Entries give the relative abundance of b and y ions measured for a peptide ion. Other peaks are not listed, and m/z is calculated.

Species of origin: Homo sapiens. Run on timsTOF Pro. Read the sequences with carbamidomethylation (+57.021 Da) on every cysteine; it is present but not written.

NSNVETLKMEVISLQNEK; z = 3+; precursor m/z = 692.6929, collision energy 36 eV
276.155 / 670 "y2"
316.125 / 768 "b3"
390.198 / 856 "y3"
415.194 / 560 "b4"
518.257 / 768 "y4"
631.341 / 856 "y5"
718.373 / 966 "y6"
758.368 / 593 "b7"
766.921 / 746 "y13^2+"
831.443 / 659 "y14^2+"
831.457 / 999 "y7"
1017.503 / 340 "b9"
1059.568 / 900 "y9"
1146.546 / 604 "b10"
1190.609 / 834 "y10"
1245.614 / 252 "b11"

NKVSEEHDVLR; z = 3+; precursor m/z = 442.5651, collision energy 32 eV
342.214 / 496 "b3"
387.271 / 353 "y3"
492.741 / 999 "y8^2+"
502.298 / 466 "y4"
639.357 / 977 "y5"
768.400 / 195 "y6"
897.442 / 390 "y7"
1083.543 / 661 "y9"

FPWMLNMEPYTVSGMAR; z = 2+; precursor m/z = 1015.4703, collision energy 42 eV
431.208 / 999 "b3"
675.332 / 616 "b5"
920.416 / 558 "b7"
981.482 / 314 "y9"
1049.458 / 883 "b8"
1110.525 / 534 "y10"
1241.565 / 685 "y11"
1355.608 / 325 "y12"

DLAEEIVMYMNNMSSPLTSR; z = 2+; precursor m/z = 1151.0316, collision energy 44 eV
300.155 / 564 "b3"
558.241 / 583 "b5"
573.336 / 860 "y5"
660.367 / 92 "y6"
671.325 / 527 "b6"
747.400 / 546 "y7"
770.393 / 897 "b7"
878.440 / 611 "y8"
901.434 / 564 "b8"
992.483 / 389 "y9"
1064.497 / 426 "b9"
1106.526 / 999 "y10"
1195.537 / 83 "b10"
1237.566 / 472 "y11"

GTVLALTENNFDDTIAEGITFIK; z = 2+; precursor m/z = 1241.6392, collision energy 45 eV
371.229 / 575 "b4"
407.265 / 359 "y3"
442.266 / 841 "b5"
508.313 / 560 "y4"
555.350 / 999 "b6"
621.397 / 417 "y5"
656.398 / 453 "b7"
678.419 / 525 "y6"
785.440 / 597 "b8"
807.461 / 302 "y7"
878.498 / 439 "y8"
899.483 / 503 "b9"
991.582 / 266 "y9"
1160.595 / 201 "b11"
1322.684 / 201 "y12"
1390.649 / 273 "b13"
1491.696 / 381 "b14"

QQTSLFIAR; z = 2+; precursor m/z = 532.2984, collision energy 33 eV
359.240 / 248 "y3"
506.309 / 999 "y4"
619.393 / 453 "y5"
706.425 / 480 "y6"
807.472 / 441 "y7"
935.531 / 171 "y8"

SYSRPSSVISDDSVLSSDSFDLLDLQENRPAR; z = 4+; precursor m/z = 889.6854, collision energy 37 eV
489.256 / 999 "b9^2+"
494.236 / 963 "b4"
591.289 / 927 "b5"
613.353 / 405 "y5"
662.870 / 945 "y11^2+"
678.321 / 540 "b6"
691.315 / 801 "b13^2+"
742.395 / 441 "y6"
837.434 / 522 "y14^2+"
864.421 / 981 "b8"
938.463 / 918 "y16^2+"
977.505 / 216 "b9"
981.979 / 846 "y17^2+"
1038.521 / 738 "y18^2+"
1189.085 / 396 "y21^2+"
1480.691 / 702 "b14"

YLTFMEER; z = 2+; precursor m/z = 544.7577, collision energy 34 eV
277.155 / 873 "b2"
304.162 / 882 "y2"
564.245 / 990 "y4"
711.313 / 315 "y5"
812.361 / 999 "y6"
925.445 / 612 "y7"

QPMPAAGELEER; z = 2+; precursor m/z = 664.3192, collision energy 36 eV
357.159 / 893 "b3"
433.204 / 681 "y3"
546.288 / 690 "y4"
732.352 / 442 "y6"
803.389 / 742 "y7"
874.427 / 919 "y8"
971.479 / 424 "y9"
1102.520 / 999 "y10"

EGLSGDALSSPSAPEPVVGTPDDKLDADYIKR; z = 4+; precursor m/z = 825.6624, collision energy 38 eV
387.187 / 694 "b4"
444.209 / 999 "b5"
559.236 / 518 "b6"
579.361 / 287 "y4"
630.273 / 694 "b7"
743.357 / 601 "b8"
765.425 / 518 "y6"
775.396 / 833 "y13^2+"
803.907 / 759 "y14^2+"
830.389 / 629 "b9"
853.441 / 953 "y15^2+"
880.452 / 814 "y7"
917.421 / 601 "b10"
951.502 / 370 "y17^2+"
993.536 / 684 "y8"
1016.023 / 731 "y18^2+"
1064.550 / 759 "y19^2+"
1100.068 / 102 "y20^2+"
1101.506 / 268 "b12"
1172.543 / 268 "b13"

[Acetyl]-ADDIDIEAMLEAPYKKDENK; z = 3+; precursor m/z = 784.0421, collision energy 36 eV
229.082 / 419 "b2"
317.164 / 223 "y5^2+"
344.109 / 607 "b3"
390.198 / 180 "y3"
457.193 / 999 "b4"
505.225 / 302 "y4"
546.788 / 431 "y9^2+"
572.220 / 294 "b5"
611.309 / 357 "y10^2+"
633.320 / 184 "y5"
667.851 / 388 "y11^2+"
685.304 / 212 "b6"
733.371 / 498 "y12^2+"
761.415 / 274 "y6"
768.890 / 364 "y13^2+"
814.346 / 243 "b7"
833.411 / 462 "y14^2+"
859.403 / 239 "b15^2+"
889.953 / 321 "y15^2+"
947.467 / 631 "y16^2+"
1004.009 / 525 "y17^2+"
1021.531 / 94 "y8"
1061.522 / 388 "y18^2+"
1092.568 / 259 "y9"
1119.036 / 450 "y19^2+"
1221.611 / 235 "y10"

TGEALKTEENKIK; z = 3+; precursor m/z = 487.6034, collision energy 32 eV
260.197 / 554 "y2"
288.119 / 453 "b3"
472.240 / 537 "b5"
502.335 / 411 "y4"
600.335 / 663 "b6"
601.307 / 504 "b11^2+"
631.377 / 999 "y5"
680.378 / 881 "y12^2+"
760.420 / 453 "y6"
861.468 / 537 "y7"
989.563 / 520 "y8"

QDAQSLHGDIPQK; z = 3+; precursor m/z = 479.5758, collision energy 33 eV
244.093 / 745 "b2"
275.171 / 373 "y2"
315.130 / 821 "b3"
372.224 / 999 "y3"
397.711 / 610 "y7^2+"
485.308 / 513 "y4"
597.317 / 216 "y11^2+"
657.357 / 302 "y6"
794.416 / 416 "y7"
952.412 / 410 "b9"
994.532 / 454 "y9"